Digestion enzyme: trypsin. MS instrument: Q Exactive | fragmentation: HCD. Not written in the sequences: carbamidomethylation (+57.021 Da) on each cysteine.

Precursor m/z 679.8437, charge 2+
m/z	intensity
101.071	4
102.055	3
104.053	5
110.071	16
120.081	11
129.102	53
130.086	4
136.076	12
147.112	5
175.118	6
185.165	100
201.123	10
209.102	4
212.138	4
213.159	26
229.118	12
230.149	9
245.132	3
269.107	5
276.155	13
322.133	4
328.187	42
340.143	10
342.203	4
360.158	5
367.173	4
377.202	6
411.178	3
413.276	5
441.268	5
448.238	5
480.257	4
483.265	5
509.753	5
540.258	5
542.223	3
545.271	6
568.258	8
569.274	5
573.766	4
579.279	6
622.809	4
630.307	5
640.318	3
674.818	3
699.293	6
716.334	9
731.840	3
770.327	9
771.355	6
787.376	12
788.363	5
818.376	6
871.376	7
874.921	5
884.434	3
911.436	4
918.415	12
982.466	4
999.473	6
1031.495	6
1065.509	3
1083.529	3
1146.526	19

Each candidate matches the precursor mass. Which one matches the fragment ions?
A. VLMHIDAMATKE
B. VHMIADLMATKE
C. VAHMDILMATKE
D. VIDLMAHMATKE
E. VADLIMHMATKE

It is D, VIDLMAHMATKE.

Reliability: very high, 99%
Fragment assignments: E immonium = 102.055 | M immonium = 104.053 | H immonium = 110.071 | a2 = 185.165 | internal ID-CO = 201.123 | internal AH = 209.102 | internal TK-H2O = 212.138 | b2 = 213.159 | internal ID = 229.118 | internal TK = 230.149 | internal LM = 245.132 | internal HM = 269.107 | y2 = 276.155 | b3 = 328.187 | internal MAH = 340.143 | internal IDL = 342.203 | internal DLM = 360.158 | y3 = 377.202 | internal AHMA = 411.178 | a4 = 413.276 | b4 = 441.268 | y4 = 448.238 | y10 2+ = 573.766 | y5 = 579.279 | y11 2+ = 630.307 | y6 = 716.334 | y7 = 787.376 | b8 = 911.436 | y8 = 918.415 | b9 = 982.466 | y9 = 1031.495 | b10-H2O = 1065.509 | b10 = 1083.529 | y10 = 1146.526